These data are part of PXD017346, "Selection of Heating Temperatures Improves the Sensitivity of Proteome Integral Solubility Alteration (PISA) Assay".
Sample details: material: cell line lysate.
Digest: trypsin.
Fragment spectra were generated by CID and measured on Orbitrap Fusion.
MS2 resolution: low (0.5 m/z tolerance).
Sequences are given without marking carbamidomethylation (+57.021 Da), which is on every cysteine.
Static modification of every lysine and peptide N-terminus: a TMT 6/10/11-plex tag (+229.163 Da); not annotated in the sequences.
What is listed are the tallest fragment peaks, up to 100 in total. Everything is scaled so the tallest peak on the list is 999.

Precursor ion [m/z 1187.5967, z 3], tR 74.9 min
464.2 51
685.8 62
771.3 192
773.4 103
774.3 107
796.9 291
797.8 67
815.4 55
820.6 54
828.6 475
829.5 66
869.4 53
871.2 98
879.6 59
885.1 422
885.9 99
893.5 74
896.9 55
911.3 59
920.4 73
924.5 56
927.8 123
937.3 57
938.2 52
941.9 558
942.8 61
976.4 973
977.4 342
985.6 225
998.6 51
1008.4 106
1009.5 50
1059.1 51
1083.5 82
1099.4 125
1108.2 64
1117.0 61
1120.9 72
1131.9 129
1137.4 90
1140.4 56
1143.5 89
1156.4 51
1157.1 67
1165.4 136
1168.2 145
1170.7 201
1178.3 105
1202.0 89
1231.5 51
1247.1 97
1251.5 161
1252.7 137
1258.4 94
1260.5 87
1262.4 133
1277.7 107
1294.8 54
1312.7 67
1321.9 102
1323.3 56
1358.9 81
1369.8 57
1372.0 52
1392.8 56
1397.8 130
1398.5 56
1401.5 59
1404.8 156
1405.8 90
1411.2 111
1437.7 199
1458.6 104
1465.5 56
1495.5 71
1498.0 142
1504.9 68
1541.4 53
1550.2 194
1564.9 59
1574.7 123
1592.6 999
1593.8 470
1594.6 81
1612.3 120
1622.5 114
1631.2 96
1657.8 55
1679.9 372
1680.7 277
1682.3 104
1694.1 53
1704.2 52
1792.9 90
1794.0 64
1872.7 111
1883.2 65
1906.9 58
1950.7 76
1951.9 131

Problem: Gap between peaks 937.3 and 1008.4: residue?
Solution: The gap amounts to 71.1; the matching residue is alanine (A) at residue mass 71.0.

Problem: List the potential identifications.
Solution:
- APVYLFEQVQHNLLSPPFGWASGSQDSNSR | firm

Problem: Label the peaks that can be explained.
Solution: 771.3 -> b11++, 773.4 -> b5, 796.9 -> y15++, 828.6 -> b12++, 885.1 -> b13++, 896.9 -> y17++, 937.3 -> y9, 941.9 -> b14++, 1008.4 -> y10, 1009.5 -> y10 13C, 1251.5 -> y12, 1252.7 -> y12 13C, 1398.5 -> y13, 1404.8 -> b10, 1405.8 -> b10 13C, 1495.5 -> y14, 1550.2 -> b26++, 1574.7 -> y15-H2O, 1592.6 -> y15, 1593.8 -> y15 13C, 1631.2 -> y29++, 1679.9 -> y16, 1694.1 -> b29++, 1792.9 -> y17, 1794.0 -> y17 13C